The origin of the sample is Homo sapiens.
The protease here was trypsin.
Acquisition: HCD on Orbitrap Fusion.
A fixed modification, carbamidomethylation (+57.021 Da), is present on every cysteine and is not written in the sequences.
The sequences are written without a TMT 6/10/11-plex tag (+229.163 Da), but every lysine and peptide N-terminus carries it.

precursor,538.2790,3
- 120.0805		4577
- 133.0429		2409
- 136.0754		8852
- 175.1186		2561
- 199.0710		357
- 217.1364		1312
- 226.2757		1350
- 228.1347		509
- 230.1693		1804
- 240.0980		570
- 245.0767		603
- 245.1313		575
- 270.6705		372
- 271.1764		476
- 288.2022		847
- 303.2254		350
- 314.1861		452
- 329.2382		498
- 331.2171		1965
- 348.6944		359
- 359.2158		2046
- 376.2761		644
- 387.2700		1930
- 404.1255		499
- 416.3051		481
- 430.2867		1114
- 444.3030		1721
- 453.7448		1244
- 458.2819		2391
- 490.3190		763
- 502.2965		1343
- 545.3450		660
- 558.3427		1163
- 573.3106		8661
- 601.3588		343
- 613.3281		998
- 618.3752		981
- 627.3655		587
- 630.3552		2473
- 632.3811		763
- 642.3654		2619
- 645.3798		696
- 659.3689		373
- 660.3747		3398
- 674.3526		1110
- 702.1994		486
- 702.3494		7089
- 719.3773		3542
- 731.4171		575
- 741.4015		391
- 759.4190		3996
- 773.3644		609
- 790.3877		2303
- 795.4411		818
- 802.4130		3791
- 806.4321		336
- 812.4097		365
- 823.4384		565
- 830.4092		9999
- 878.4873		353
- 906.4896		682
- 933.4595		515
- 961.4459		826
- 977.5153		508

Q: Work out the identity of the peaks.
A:
ion	m/z
y1 +R	175.1186
y2 +L	288.2022
y3 +V	387.2700
y4 +D	502.2965
y5 +Q	630.3552
y6 +C	790.3877
b1 +T	331.2171
b2 +I	444.3030
b4 +ES	660.3747
b5 +Y	823.4384
y2-17	271.1764
y5-17	613.3281
y6-17	773.3644
b4-18	642.3654
a1	303.2254
a2	416.3051
a3	545.3450
a4	632.3811
a5	795.4411
int. CQD	404.1255
imm C(cam)	133.0429
imm Y	136.0754
intact tag	230.1693

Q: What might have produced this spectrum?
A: TIESYCQDVLR
Chance of being right: 0.99

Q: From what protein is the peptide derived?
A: Guanine nucleotide-binding protein-like 3-like protein (GNL3L, Q9NVN8), residues 84 to 94.

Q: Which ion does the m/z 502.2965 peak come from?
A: m/z 502.2965: y4, the last 4 residues (DVLR), charge 1+.

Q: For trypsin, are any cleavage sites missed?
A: None present.

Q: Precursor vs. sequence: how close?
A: Error in ppm: +1.4 (calculated m/z 538.2783).